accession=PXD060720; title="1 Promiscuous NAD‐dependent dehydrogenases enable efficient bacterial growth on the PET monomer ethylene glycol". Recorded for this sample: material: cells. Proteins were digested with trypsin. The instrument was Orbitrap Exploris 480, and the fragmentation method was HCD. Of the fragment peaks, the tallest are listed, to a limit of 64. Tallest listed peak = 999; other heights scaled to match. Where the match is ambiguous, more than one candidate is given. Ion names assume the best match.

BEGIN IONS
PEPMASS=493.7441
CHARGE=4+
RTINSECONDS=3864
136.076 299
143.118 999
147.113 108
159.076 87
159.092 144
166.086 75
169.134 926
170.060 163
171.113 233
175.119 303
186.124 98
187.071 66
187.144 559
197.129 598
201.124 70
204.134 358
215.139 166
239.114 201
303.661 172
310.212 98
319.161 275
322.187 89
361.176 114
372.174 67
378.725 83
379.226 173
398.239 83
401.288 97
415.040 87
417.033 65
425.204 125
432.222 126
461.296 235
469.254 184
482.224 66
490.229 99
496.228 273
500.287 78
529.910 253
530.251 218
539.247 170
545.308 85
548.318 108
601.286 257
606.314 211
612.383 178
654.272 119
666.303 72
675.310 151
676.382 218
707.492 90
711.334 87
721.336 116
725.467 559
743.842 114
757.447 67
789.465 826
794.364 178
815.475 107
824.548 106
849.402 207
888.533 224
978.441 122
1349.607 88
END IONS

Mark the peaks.
175.119 -> y1 +R; 322.187 -> y2 +F; 469.254 -> y3 +F; 606.314 -> y4 +H; 303.661 -> y4++; 721.336 -> y5 +D; 361.176 -> y5++; 849.402 -> y7 +GA; 425.204 -> y7++; 978.441 -> y8 +E; 1349.607 -> y11 +EEI; 675.310 -> y11++; 743.842 -> y12++ +H; 496.228 -> y12+++; 794.364 -> y13++ +T; 529.910 -> y13+++; 601.286 -> y15+++ +TI; 171.113 -> b2 +GI; 666.303 -> y11-H2O++; 432.222 -> b8-H2O++; 143.118 -> a2; 372.174 -> int EEI

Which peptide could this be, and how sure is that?
GITITHEEIEGADHFFR
Match confidence: 99%

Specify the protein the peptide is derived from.
Serine aminopeptidase S33 domain-containing protein (Pden_2959, A1B699), residues 177 to 193.

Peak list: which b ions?
b2.

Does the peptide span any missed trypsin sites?
The peptide contains none.

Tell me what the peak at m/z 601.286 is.
The ion at m/z 601.286 is y15+++, corresponding to the last 15 residues (TITHEEIEGADHFFR), charge 3+.